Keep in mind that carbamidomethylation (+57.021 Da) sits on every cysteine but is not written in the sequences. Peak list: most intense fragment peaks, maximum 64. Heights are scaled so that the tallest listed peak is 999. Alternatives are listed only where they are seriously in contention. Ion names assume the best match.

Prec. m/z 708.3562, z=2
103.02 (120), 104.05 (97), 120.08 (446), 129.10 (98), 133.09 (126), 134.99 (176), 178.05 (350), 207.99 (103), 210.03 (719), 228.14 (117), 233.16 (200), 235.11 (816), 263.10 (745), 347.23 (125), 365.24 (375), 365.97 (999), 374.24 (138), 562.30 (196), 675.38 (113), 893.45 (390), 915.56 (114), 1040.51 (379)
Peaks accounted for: 104.05: imm. M; 120.08: imm. F; 129.10: y1-H2O; 235.11: a2; 263.10: b2; 374.24: y3; 562.30: y5; 675.38: y6; 893.45: y8; 1040.51: y9
Best candidate: DFIFSMLGMVQK [99%]
Calculated monoisotopic mass: 1414.6989 Da | Precursor mass error: -0.7 ppm | Intensity explained: 49% | Bonds covered: 6 of 11 | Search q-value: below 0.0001 | Measured neutral mass: 1414.698 Da

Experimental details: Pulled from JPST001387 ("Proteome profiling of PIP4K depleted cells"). Biological source: Homo sapiens. Sample details: strain: U2OS; material: cells. Digestion protease: trypsin. Spectra from Q Exactive.